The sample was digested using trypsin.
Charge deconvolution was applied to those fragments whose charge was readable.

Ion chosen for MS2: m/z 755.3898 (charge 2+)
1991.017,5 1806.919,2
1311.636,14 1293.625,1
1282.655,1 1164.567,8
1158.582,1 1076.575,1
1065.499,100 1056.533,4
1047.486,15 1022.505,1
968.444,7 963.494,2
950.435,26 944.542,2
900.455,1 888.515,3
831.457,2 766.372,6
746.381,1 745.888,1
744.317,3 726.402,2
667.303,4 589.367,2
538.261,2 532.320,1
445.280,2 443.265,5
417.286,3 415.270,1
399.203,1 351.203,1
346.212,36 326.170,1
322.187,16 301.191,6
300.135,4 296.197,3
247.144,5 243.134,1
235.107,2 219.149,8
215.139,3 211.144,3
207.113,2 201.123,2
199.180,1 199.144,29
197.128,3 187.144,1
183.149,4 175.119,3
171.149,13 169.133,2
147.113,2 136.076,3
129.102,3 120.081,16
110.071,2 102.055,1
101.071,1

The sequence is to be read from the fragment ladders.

Precursor: m/z 755.3898; charge: 2+; neutral mass: 1508.765 Da.

y series, C-terminal end first, starting from the mass of water plus a proton (19.018):
y1 175.119: +156.101 = R
y2 322.187: +147.068 = F
y4 538.261: +216.074 = a gap, perhaps D + T, or E + S
y5 667.303: +129.042 = E
y6 766.372: +99.069 = V
y(n) 968.444: +202.072 = a gap, perhaps A + M, or D + S
y(n) 1065.499: +97.055 = P
y(n) 1164.567: +99.068 = V
y(n) 1311.636: +147.069 = F
From: last y ion; to: whole peptide (MH+); difference: 198.14 = perhaps V + V

b ladder as read from the N-terminus, with a proton (1.007) as the base:
b2 199.144: +198.137 = perhaps V + V
b3 346.212: +147.068 = F
b4 445.280: +99.068 = V

So far the sequence reads [198.137 Da]FVP[202.072 Da]VE[216.074 Da]FR, with masses in place of the unread parts.

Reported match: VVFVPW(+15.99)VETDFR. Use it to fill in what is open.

VV accounts for the 198.137 gap (calc. 198.137).
W(+15.99) accounts for the 202.072 gap (calc. 202.074).
TD accounts for the 216.074 gap (calc. 216.075).
Whole peptide: calculated 1508.766 Da, measured 1508.765.

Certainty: probable
Fragment annotation: 1065.50 y8, 346.21 b3, 199.14 b2, 950.44 y7-H2O, 322.19 y2, 120.08 Imm-F, 1047.49 y8-H2O, 1311.64 y10, 171.15 a2, 219.15 int(VF-CO), 1164.57 y9, 968.44 y7, 766.37 y6, 247.14 int(VF), 443.27 int(VFVP), 667.30 y5, 300.14 int(PW(+15.99)), 417.29 a4, 175.12 y1, 197.13 int(VP), 744.32 int(PW(+15.99)VETD), 445.28 b4, 169.13 int(VP-CO), 538.26 y4, 726.40 b6-H2O, 399.20 int(VPW(+15.99)), 746.38 parent-H2O(2+), 102.06 Imm-E, 1293.63 y10-H2O